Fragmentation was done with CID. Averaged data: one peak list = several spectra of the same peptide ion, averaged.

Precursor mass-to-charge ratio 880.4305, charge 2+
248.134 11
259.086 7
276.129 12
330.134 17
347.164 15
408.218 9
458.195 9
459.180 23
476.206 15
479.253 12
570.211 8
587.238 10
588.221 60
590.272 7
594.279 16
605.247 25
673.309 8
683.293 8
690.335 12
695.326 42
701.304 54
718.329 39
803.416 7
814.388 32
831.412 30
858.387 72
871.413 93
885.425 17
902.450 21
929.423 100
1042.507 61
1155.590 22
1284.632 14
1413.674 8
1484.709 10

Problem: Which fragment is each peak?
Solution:
- a2, 248.134
- EE internal, 259.086
- b2, 276.129
- b3, 347.164
- y3, 408.218
- b4-H2O, 458.195
- b4-NH3, 459.180
- b4, 476.206
- y4, 479.253
- b5-H2O, 587.238
- b5-NH3, 588.221
- y5, 594.279
- b5, 605.247
- a6, 690.335
- y6, 695.326
- b6-NH3, 701.304
- b6, 718.329
- a7, 803.416
- b7-NH3, 814.388
- b7, 831.412
- y7, 858.387
- parent-H2O^2+, 871.413
- b8-NH3, 885.425
- b8, 902.450
- y8, 929.423
- y9, 1042.507
- y10, 1155.590
- y11, 1284.632
- y12, 1413.674
- y13, 1484.709

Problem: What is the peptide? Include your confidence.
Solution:
1. QFAEELLAYTDAFNK [high]

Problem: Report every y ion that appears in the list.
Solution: y3, y4, y5, y6, y7, y8, y9, y10, y11, y12 and y13.

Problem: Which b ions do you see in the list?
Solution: b2, b3, b4, b5, b6, b7 and b8.

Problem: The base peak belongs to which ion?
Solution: The ion y8 accounts for m/z 929.423: the last 8 residues (AYTDAFNK), charge 1+.